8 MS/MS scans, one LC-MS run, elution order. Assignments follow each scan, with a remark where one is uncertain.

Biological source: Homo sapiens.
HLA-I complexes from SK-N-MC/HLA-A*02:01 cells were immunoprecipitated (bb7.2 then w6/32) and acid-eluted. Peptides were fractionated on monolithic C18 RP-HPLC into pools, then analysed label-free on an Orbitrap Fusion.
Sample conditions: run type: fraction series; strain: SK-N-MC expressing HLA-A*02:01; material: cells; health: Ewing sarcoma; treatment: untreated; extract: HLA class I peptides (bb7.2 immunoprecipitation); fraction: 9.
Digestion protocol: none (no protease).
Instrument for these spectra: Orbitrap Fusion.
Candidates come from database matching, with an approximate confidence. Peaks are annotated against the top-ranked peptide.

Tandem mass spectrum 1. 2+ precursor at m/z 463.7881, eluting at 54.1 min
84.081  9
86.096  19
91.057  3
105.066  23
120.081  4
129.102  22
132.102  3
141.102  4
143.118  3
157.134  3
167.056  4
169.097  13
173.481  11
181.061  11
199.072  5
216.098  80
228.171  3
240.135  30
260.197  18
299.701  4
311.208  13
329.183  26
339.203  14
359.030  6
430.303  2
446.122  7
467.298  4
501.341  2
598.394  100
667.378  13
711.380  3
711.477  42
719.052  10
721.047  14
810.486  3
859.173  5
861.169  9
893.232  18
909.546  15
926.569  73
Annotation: 132.102 y1; 260.197 y2; 430.303 y4; 501.341 y5; 598.394 y6; 299.701 y6^2; 711.477 y7; 216.098 b2; 329.183 b3; 667.378 b7; 199.072 b2-NH3; 926.569 parent; 141.102 internal PA-CO; 169.097 internal PA; 228.171 internal VK; 240.135 internal PAA; 339.203 internal QIP; 467.298 internal PAAVK; 84.081 imm K-NH3; 86.096 imm L/I
Likeliest peptide: SQIPAAVKL
Chance of being right: 98%
Modified residues: none | Chemical formula: C42H75N11O12 | Backbone bonds with an ion: 6 of 8 | Protein: E3 ubiquitin-protein ligase UBR5 (UBR5, O95071) | Organism: Homo sapiens

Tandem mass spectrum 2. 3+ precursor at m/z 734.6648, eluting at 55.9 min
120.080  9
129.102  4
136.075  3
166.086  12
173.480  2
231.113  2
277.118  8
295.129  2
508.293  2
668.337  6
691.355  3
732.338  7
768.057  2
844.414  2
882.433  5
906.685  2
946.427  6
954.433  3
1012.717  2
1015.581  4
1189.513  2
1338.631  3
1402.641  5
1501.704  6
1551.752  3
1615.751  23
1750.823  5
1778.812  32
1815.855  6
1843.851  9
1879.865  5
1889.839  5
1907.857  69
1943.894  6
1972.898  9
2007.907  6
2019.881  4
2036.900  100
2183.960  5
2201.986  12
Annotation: no ion series assigned
Likeliest peptide: unassigned

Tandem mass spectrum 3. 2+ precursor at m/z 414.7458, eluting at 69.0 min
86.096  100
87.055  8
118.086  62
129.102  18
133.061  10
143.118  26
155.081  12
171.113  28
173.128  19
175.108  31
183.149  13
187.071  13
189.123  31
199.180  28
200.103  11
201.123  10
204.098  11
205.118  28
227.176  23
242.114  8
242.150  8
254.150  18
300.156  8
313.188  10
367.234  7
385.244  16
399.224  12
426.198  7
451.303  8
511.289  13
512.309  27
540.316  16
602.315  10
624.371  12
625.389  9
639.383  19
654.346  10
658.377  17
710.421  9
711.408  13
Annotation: 118.086 y1; 205.118 y2; 658.377 y7; 171.113 b2; 511.289 b6; 624.371 b7; 711.408 b8; 143.118 a2; 155.081 internal PG; 173.128 internal LS-CO; 201.123 internal LS; 242.114 internal SPG; 254.150 internal PGV; 367.234 internal PGVL; 86.096 imm L/I
Likeliest peptide: AVSPGVLSV
Chance of being right: 65%

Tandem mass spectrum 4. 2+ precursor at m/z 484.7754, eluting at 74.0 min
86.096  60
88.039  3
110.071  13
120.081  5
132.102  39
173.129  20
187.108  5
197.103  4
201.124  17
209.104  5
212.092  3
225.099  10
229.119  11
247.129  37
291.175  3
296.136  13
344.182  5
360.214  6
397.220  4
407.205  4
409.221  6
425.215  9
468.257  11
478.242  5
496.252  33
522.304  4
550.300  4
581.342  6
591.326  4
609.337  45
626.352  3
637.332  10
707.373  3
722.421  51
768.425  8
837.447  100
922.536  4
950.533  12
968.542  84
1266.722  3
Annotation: 132.102 y1; 247.129 y2; 360.214 y3; 768.425 y7; 201.124 b2; 425.215 b4; 496.252 b5; 609.337 b6; 722.421 b7; 837.447 b8; 229.119 y2-H2O; 407.205 b4-H2O; 478.242 b5-H2O; 591.326 b6-H2O; 173.129 a2; 397.220 a4; 468.257 a5; 581.342 a6; 968.542 parent; 197.103 internal SH-CO; 209.104 internal HA; 225.099 internal SH; 296.136 internal SHA; 409.221 internal LSHA; 86.096 imm L/I; 88.039 imm D; 110.071 imm H
Likeliest peptide: SLSHAILDL
Chance of being right: 95%
Modified residues: none | Chemical formula: C43H73N11O14 | Backbone bonds with an ion: 6 of 8 | Protein: Glutamate receptor ionotropic, kainate 3 (GRIK3, Q13003) | Organism: Homo sapiens

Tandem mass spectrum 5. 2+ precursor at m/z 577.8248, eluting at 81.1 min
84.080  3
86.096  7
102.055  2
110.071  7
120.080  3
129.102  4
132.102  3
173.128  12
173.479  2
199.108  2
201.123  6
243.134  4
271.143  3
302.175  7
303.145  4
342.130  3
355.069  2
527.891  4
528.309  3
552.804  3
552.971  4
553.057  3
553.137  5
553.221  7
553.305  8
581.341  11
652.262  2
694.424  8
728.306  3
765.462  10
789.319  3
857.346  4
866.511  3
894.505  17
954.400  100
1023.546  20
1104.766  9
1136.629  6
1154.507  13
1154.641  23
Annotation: 132.102 y1; 581.341 b5; 694.424 b6; 765.462 b7; 894.505 b8; 1023.546 b9; 243.134 y2-H2O; 866.511 a8; 1154.641 parent; 86.096 imm L/I; 102.055 imm E
Likeliest peptide: RLPVDLAEEL
Chance of being right: 95%
Modified residues: none | Chemical formula: C51H87N13O17 | Backbone bonds with an ion: 5 of 9 | Protein: Cyclin-dependent kinase inhibitor 2A (CDKN2A, P42771) | Organism: Homo sapiens

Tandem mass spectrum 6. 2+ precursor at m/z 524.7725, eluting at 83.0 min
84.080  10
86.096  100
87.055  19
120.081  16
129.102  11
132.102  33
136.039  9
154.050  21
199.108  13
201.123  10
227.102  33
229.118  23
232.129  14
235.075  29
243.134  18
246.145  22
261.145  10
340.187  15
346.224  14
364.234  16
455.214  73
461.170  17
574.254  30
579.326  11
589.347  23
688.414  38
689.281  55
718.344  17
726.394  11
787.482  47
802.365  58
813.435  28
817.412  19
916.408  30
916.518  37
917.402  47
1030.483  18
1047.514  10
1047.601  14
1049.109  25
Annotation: no ion series assigned
Likeliest peptide: no peptide assigned
A peptide near this m/z would explain some peaks: SM[Oxidation]PEIDLNL (2+, m/z 524.26): 132.102 y1; 235.075 b2; 246.145 y2; 461.170 b4; 574.254 b5; 689.281 b6; 802.365 b7; 813.435 y7; 916.408 b8

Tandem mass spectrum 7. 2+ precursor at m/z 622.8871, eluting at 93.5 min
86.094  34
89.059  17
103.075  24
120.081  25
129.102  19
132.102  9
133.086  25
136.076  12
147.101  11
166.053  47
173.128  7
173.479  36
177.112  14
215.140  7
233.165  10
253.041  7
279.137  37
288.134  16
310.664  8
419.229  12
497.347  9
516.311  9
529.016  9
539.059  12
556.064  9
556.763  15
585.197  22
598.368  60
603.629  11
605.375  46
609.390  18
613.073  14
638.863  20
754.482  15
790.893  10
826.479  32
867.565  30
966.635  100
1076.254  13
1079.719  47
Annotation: 166.053 y1; 279.137 y2; 497.347 b5; 754.482 b8; 867.565 b9; 966.635 b10; 1079.719 b11; 215.140 y2-CH4SO; 86.094 imm L/I
Likeliest peptide: KLAALGSLLVLM[Oxidation]
Chance of being right: 90%
Modified residues: oxidation on M12 | Chemical formula: C57H105N13O15S | Backbone bonds with an ion: 5 of 11 | Protein: Divergent protein kinase domain 2A (DIPK2A, Q8NDZ4) | Organism: Homo sapiens

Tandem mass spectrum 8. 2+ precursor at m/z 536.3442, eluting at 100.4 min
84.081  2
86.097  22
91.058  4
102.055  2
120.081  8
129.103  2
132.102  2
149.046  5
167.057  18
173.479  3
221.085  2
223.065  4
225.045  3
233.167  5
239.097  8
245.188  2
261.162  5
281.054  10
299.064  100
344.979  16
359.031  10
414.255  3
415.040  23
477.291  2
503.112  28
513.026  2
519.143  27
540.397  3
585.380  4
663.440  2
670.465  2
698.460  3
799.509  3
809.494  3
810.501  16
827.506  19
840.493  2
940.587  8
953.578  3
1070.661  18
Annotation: no ion series assigned
Likeliest peptide: no confident match